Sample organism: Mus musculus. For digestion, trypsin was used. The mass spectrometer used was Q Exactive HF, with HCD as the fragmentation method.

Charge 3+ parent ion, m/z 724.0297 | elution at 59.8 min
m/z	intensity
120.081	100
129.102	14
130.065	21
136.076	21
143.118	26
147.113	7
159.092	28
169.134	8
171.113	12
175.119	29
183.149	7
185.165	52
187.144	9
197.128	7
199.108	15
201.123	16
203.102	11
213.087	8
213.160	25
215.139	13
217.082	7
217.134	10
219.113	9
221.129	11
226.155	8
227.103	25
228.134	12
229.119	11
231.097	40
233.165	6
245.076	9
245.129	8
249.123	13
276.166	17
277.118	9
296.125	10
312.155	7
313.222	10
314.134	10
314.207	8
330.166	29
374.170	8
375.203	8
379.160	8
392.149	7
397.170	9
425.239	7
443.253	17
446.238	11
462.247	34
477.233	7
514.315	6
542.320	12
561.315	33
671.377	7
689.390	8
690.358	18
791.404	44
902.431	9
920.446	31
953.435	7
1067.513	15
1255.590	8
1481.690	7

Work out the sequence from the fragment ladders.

The precursor's neutral mass is 2169.067 Da, given m/z 724.0297 and charge 3+.

y series (read from the C-terminus; start 19.018, water plus a proton):
y1 175.119: +156.101 = R
y2 276.166: +101.047 = T
y3 462.247: +186.081 = W
y4 561.315: +99.068 = V
y5 690.358: +129.043 = E
y6 791.404: +101.046 = T
y7 920.446: +129.042 = E
y8 1067.513: +147.067 = F
y10 1255.590: +188.077 = a gap that may be G + M, or S + T (this step gives no order)
y12 1481.690: +226.100 = a gap that may be E + P (this step gives no order)
The whole peptide (MH+) lies 688.38 above the last y ion, matching a gap of unknown composition

b ladder from the N-terminus, baseline proton = 1.007:
b2 213.160: +212.153 = a gap that may be L/I + V (this step gives no order)
b3 314.207: +101.047 = T
b4 443.253: +129.046 = E
b5 542.320: +99.067 = V
b6 689.390: +147.070 = F

What the steps support is [212.153]TEVF[226.100][188.077]FETEVWTR; they leave the rest open.

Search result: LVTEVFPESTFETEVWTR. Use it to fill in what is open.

The gap of 212.153 is LV, calculated 212.152.
The gap of 226.100 is PE, calculated 226.095.
The gap of 188.077 is ST, calculated 188.080.
Total: 2169.063 Da calculated, 2169.067 Da from the precursor.

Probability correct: 0.99
Assignments:
- 120.081: imm(F)
- 185.165: a2
- 791.404: y6
- 231.097: int TE
- 462.247: y3
- 561.315: y4
- 920.446: y7
- 330.166: int VTE
- 175.119: y1
- 159.092: imm(W)
- 227.103: int PE
- 213.160: b2
- 690.358: y5
- 443.253: b4
- 276.166: y2
- 201.123: int VT
- 1067.513: y8
- 199.108: int PE-CO
- 249.123: int TF
- 542.320: b5
- 229.119: int EV
- 203.102: int TE-CO
- 221.129: int TF-CO
- 314.134: int PES
- 296.125: int PES-H2O
- 217.134: int FP-CO
- 277.118: int FE
- 902.431: y7-H2O
- 689.390: b6
- 213.087: int TE-H2O
- 245.129: int FP
- 314.207: b3
- 374.170: int FPE
- 1255.590: y10
- 671.377: b6-H2O
- 217.082: int ES
- 312.155: int VTE-H2O
- 477.233: int TEVF
- 1481.690: y12
- 425.239: b4-H2O